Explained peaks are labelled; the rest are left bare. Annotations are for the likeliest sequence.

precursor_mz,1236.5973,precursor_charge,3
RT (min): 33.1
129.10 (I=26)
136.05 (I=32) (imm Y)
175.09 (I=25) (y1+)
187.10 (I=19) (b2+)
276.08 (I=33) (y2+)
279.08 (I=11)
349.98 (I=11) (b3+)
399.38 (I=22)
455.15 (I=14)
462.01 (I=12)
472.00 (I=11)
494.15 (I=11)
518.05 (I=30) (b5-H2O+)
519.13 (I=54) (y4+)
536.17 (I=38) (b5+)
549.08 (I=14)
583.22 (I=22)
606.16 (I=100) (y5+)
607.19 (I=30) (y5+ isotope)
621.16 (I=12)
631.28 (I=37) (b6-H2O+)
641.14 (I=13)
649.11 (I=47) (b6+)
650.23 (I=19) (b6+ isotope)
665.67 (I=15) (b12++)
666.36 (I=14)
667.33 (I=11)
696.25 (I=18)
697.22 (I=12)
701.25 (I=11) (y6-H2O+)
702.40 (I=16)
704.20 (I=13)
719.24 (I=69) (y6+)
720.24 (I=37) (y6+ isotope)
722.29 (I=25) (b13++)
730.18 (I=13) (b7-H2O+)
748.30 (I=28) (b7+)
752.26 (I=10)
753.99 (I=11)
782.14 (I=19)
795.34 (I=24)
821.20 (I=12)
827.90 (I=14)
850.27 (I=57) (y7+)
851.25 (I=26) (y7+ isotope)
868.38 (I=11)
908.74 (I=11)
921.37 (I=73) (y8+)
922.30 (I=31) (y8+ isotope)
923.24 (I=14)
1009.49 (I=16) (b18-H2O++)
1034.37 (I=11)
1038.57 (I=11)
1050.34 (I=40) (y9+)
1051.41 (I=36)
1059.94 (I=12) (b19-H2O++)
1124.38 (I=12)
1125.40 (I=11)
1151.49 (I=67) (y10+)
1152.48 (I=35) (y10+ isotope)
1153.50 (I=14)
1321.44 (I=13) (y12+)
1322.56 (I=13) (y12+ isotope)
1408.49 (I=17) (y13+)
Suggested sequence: SVYDALVKPDNQIVDYNTTYSGITEAMLSNETR 99%
Molecular formula: C160H251N41O58S | Precursor error: +0.8 ppm | Share of listed intensity explained: 69% | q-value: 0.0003

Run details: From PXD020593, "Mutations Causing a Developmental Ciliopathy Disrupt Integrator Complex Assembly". The study's record names Drosophila melanogaster and Homo sapiens. Proteins were digested with trypsin. Measurements were performed with Orbitrap Fusion as the instrument. MS2 resolution: low (0.5 m/z tolerance).